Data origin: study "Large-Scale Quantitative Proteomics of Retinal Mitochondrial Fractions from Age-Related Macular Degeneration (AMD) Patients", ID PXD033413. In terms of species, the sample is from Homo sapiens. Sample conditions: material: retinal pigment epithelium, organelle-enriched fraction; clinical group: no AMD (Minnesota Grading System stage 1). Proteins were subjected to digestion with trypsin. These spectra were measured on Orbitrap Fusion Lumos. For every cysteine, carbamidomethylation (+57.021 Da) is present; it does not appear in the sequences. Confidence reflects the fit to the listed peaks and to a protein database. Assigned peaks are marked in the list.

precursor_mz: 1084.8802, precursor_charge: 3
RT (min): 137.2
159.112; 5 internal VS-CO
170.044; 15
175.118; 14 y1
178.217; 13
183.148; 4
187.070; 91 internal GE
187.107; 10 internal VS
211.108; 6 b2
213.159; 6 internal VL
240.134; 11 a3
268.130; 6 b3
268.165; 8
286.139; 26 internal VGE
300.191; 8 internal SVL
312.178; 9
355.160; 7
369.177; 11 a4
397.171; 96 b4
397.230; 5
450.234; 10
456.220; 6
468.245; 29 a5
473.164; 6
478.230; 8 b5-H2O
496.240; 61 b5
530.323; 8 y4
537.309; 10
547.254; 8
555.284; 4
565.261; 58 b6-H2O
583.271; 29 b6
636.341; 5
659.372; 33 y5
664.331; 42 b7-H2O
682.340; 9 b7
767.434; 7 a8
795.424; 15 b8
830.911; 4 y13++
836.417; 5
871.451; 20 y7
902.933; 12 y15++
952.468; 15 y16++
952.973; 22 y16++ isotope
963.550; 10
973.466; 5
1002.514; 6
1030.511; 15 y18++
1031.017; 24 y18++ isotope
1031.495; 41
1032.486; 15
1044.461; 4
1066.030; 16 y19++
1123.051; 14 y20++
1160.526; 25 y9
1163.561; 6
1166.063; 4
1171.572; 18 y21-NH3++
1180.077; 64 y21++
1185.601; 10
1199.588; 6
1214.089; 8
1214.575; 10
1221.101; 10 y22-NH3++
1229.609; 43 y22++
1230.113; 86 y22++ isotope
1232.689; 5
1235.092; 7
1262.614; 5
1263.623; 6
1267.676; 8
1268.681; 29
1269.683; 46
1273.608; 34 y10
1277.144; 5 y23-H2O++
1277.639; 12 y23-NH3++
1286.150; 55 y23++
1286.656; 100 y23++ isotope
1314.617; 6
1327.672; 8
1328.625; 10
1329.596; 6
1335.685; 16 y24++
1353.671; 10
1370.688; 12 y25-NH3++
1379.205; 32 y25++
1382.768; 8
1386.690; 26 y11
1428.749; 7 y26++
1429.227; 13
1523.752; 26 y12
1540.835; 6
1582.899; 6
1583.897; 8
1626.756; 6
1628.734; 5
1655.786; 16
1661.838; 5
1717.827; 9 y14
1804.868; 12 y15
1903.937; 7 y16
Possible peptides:
* [Glu->pyro-Glu]-EVGEVSVLVNNAGVVSGHHLLECPDELIER 0.75
Measured neutral mass: 3251.619 Da